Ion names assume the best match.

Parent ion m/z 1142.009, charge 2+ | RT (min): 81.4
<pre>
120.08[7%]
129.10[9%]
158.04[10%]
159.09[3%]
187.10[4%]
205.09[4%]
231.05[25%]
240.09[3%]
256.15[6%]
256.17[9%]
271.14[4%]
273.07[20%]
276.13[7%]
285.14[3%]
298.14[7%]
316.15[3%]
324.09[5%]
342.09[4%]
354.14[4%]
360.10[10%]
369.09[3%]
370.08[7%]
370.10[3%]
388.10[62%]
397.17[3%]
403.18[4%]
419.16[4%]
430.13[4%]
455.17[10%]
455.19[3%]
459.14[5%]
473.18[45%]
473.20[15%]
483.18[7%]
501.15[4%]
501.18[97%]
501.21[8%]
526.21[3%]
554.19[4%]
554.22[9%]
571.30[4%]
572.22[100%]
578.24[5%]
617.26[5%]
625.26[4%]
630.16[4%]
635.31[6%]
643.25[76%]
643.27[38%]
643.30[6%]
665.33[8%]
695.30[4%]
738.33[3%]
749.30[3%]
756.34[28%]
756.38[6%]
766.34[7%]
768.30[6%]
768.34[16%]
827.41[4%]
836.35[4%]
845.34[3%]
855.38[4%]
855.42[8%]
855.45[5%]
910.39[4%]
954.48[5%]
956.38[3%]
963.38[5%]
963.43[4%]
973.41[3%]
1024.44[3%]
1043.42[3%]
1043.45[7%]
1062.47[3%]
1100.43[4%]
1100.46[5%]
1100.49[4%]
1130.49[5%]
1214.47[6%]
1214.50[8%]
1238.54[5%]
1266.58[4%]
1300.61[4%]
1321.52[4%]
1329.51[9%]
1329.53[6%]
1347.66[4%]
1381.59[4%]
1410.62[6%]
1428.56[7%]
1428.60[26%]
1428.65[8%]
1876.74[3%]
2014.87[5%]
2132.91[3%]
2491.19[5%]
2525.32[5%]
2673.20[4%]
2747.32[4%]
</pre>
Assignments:
665.33  y7
768.34  y8 +C
956.38  y10 +GM
1043.42  y11 +S
1100.46  y12 +G
1214.50  y13 +N
1329.53  y14 +D
1428.60  y15 +V
158.04  b1 +[Acetyl]-D
273.07  b2 +D
388.10  b3 +D
501.18  b4 +I
572.22  b5 +A
643.25  b6 +A
756.34  b7 +L
855.42  b8 +V
954.48  b9 +V
1410.62  y15-H2O
370.10  b3-H2O
483.18  b4-H2O
554.22  b5-H2O
625.26  b6-H2O
738.33  b7-H2O
2132.91  b22-NH3
360.10  a3
473.18  a4
827.41  a8
256.17  int IAA
276.13  int AGF
120.08  immonium F
First choice: [Acetyl]-DDDIAALVVDNGSGMCKAGFAGD [confident]
Mods: acetylation on the N-terminus
Chemical formula: C94H147N25O37S2
Theoretical neutral mass: 2281.9831 Da
Matched intensity: 60%
Cleavages seen: 15 of 22
Order not shown by the fragments: G14-M15, K17-D23

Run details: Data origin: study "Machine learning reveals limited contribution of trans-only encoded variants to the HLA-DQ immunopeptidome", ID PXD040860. Source organism: Homo sapiens. Experimental condition: run type: fraction series; strain: IHW09013; material: HLA-homozygous B lymphoblastoid cells; medium: RPMI with 15% fetal bovine serum and sodium pyruvate; extract: HLA-DQ-bound peptides (SPVL3 antibody affinity eluate); fraction: RP-HPLC fraction 26. There was no protease digestion in this experiment. Acquisition was done on TripleTOF 5600.